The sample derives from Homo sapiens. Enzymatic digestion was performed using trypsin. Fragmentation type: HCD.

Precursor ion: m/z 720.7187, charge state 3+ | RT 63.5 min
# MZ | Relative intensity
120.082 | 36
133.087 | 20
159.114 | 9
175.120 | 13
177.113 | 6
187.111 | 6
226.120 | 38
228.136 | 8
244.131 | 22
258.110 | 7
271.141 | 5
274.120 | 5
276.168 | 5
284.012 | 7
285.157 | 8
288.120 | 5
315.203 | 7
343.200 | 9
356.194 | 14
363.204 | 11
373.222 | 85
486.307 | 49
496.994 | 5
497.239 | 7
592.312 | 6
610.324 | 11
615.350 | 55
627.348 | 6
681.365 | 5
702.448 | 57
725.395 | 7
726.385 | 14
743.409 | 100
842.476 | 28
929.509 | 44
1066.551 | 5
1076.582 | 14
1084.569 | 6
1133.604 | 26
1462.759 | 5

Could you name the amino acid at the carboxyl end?
R, that is, arginine.

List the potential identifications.
GSVVGNLATDLGFSVQELPTR (99%)

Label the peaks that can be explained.
120.082 [imm F] | 159.114 [internal SV-CO] | 175.120 [y(1)] | 187.111 [internal SV] | 226.120 [b(3)-H2O] | 228.136 [internal NL] | 244.131 [b(3)] | 258.110 [internal QE] | 271.141 [internal VGN] | 276.168 [y(2)] | 285.157 [internal GNL] | 288.120 [internal ATD] | 315.203 [a(4)] | 343.200 [b(4)] | 356.194 [y(3)-NH3] | 363.204 [y(6)-H2O++] | 373.222 [y(3)] | 486.307 [y(4)] | 497.239 [b(6)-NH3] | 610.324 [b(7)-NH3] | 615.350 [y(5)] | 627.348 [b(7)] | 681.365 [y(12)++] | 725.395 [y(6)-H2O] | 726.385 [y(6)-NH3] | 743.409 [y(6)] | 842.476 [y(7)] | 929.509 [y(8)] | 1066.551 [b(12)-H2O] | 1076.582 [y(9)] | 1084.569 [b(12)] | 1133.604 [y(10)] | 1462.759 [y(13)]

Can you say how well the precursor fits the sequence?
The m/z calculates to 720.7147, so the error is +5.6 ppm.

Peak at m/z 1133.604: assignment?
That peak, m/z 1133.604, is y(10): the last 10 residues (GFSVQELPTR), charge 1+.

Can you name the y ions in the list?
y1, y2, y3, y4, y5, y6, y7, y8, y9, y10, y12 and y13.

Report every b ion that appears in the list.
b3, b4, b7 and b12.